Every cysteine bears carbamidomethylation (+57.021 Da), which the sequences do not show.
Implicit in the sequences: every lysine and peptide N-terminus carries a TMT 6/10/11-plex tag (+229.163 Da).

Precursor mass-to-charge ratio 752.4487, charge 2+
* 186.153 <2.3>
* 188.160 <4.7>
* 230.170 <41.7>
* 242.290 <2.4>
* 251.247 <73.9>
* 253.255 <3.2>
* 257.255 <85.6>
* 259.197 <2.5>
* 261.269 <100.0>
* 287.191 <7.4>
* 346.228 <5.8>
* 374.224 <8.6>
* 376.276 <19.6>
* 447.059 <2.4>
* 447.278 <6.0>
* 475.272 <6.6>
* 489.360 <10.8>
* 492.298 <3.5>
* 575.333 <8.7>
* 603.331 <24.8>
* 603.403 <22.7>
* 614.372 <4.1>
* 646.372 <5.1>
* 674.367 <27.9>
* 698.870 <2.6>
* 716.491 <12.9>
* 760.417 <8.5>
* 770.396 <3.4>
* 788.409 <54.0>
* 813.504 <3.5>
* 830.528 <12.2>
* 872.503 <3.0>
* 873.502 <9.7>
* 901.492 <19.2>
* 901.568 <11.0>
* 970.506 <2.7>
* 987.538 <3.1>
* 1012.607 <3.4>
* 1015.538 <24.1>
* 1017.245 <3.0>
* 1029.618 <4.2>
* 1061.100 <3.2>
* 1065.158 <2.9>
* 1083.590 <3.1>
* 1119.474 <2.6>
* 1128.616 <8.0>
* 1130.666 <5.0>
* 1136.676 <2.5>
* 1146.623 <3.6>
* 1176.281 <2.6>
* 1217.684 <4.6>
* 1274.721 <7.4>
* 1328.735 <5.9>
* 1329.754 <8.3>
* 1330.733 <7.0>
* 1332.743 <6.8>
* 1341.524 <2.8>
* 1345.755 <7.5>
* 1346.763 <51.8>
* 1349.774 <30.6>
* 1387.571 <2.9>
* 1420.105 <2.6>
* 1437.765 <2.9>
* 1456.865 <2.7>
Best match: GSTQANINLK
Certainty: very high
Alternative assignments: -
Modifications: only the fixed ones
Calculated mass: 1502.8822 Da
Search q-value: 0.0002
Organism: Mytilus galloprovincialis
Observed mass: 1502.883 Da
Order not fixed by the main ion series: none
Fragment assignments:
230.170: tag ion
259.197: a1
287.191: b1
346.228: a2
374.224: b2
376.276: y1
447.278: a3
475.272: b3
489.360: y2
575.333: a4
603.331: b4
603.403: y3
646.372: a5
674.367: b5
716.491: y4
760.417: a6
770.396: b6-H2O
788.409: b6
813.504: y5-NH3
830.528: y5
873.502: a7
901.492: b7
901.568: y6
987.538: a8
1012.607: y7-NH3
1015.538: b8
1029.618: y7
1128.616: b9
1130.666: y8

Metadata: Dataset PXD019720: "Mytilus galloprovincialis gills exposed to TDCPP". Sample origin: Mytilus galloprovincialis. For digestion, trypsin was used. The data come from LTQ Orbitrap Elite.